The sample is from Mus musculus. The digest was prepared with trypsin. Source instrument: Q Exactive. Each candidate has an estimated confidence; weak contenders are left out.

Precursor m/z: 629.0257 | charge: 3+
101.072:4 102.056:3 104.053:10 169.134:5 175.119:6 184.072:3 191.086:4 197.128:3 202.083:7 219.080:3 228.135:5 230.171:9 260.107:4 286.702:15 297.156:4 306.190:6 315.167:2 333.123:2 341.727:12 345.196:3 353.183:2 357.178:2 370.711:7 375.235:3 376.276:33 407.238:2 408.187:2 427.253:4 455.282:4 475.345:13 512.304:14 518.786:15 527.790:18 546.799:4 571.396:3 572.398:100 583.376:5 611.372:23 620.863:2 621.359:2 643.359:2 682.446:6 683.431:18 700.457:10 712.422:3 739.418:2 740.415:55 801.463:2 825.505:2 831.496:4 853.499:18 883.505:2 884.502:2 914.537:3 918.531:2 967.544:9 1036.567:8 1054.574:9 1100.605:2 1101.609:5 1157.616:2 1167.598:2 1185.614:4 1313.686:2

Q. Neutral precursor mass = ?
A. 1884.055 Da, from (m/z − 1.00728) × 3.

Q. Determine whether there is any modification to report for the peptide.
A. Yes, it has a TMT 6/10/11-plex tag on the N-terminus and a TMT 6/10/11-plex tag on K14.

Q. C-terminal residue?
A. It is lysine (K).

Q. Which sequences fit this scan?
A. [TMT6plex]-GPAGVELNSMQPVK[TMT6plex] (prob. 99%)

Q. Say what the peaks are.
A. 376.276 y1, 475.345 y2, 572.398 y3, 286.702 y3(2+), 700.457 y4, 831.496 y5, 918.531 y6, 455.282 b3, 512.304 b4, 611.372 b5, 740.415 b6, 853.499 b7, 967.544 b8, 1054.574 b9, 1185.614 b10, 1313.686 b11, 682.446 y4-18, 683.431 y4-17, 1036.567 b9-18, 1167.598 b10-18, 583.376 a5, 712.422 a6, 825.505 a7, 1157.616 a10, 169.134 int(PV-28), 184.072 int(NS-18), 191.086 int(SM-28), 197.128 int(PV), 202.083 int(NS), 219.080 int(SM), 228.135 int(LN), 260.107 int(MQ), 297.156 int(LNS-18), 315.167 int(LNS), 333.123 int(NSM), 357.178 int(ELN), 101.072 imm(Q), 102.056 imm(E), 104.053 imm(M), 230.171 whole tag
Apparently also in the isolation window: [TMT6plex]-DINAVAASLR [z=2] - 175.119 y1, 375.235 y3, 643.359 b4, 801.463 y8, 884.502 b7, 914.537 y9